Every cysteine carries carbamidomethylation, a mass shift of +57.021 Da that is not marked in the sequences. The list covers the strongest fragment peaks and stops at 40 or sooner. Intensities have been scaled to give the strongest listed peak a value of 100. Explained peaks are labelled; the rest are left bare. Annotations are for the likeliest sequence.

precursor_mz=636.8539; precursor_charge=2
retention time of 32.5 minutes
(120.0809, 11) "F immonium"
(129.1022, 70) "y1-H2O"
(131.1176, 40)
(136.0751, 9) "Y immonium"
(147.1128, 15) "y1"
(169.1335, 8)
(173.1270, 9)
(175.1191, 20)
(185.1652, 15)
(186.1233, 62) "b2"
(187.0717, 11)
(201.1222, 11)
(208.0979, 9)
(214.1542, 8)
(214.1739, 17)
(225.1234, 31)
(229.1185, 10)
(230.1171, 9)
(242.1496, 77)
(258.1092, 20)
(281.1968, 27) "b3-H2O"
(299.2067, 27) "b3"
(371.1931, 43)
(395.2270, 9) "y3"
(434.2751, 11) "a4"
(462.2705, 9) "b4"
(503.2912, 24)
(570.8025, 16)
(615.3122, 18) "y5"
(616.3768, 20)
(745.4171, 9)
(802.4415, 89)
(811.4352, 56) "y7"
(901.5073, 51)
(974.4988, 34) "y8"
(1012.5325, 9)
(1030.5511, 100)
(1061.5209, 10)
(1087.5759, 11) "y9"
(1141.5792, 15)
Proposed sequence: GKIYPVGYFTK
Match probability: 98%
Other candidates: none found
Modifications: none | Formula: C63H93N13O15 | Monoisotopic mass: 1271.6914 Da | Mass error: +1.4 ppm | Intensity explained: 35% | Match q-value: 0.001 | Order not fixed by the main ion series: G1-K2, P5-V6, G7-Y8, F9-T10
Looks chimeric with: IQEVGEITNLR (2+, m/z 636.35): y1 175.1191, b2 242.1496, b3 371.1931, y4 503.2912, y5 616.3768, y6 745.4171, y7 802.4415, y8 901.5073, y9 1030.5511

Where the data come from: The sample was obtained from Homo sapiens. The protein sample was treated with trypsin for digestion. MS2 spectra: HCD, acquired on Q Exactive HF.